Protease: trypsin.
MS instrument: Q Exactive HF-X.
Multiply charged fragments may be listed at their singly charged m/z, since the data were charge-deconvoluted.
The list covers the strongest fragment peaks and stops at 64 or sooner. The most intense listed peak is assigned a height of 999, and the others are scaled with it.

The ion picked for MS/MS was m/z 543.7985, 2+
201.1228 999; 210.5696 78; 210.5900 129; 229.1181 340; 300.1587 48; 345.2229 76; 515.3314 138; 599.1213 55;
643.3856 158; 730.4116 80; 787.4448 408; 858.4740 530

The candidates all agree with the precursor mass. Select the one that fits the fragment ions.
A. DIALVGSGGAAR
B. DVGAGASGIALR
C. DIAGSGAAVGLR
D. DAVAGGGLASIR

C
Ion matches (b and y): 4 for A, 0 for B, 8 for C and 1 for D.

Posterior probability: 99%
Peak labels: 201.1228 a2, 858.4740 y10, 787.4448 y9, 229.1181 b2, 643.3856 y7, 515.3314 y5, 730.4116 y8, 345.2229 y3, 300.1587 b3